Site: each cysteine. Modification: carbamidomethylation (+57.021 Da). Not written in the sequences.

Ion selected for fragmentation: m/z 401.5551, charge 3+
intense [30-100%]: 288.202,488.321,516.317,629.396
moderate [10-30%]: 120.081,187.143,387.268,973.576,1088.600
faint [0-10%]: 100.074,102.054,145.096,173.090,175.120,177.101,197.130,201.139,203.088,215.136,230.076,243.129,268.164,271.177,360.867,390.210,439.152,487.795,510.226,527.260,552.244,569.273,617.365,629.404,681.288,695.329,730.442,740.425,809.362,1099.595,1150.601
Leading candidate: NDSRLESLIR
Probability correct: 99%
Close rivals: none in contention
Modifications: none
Precursor error: +1.6 ppm
Source protein: UDP-glucuronate decarboxylase (E5676_scaffold26G00100, A0A5D3BDV3)
Organism: Cucumis melo
Neutral mass: 1201.643 Da
Peak assignments: 102.054 [E immonium], 175.120 [y1], 230.076 [b2], 271.177 [y2-NH3], 288.202 [y2], 488.321 [y4], 569.273 [b5-NH3], 617.365 [y5], 730.442 [y6], 973.576 [y8], 1088.600 [y9]

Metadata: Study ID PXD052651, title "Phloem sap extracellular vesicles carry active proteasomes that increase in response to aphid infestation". Origin (species): Cucumis melo var. momordica. The study characterises the proteome of extracellular vesicles isolated from melon phloem sap and asks how it changes in response to aphid infestation. Vesicle samples from aphid-infested and non-infested plants were analysed; each run holds two pooled samples, with two runs per condition. The sample: material: phloem sap extracellular vesicles. The digestion used trypsin. The mass spectrometer was TripleTOF 5600.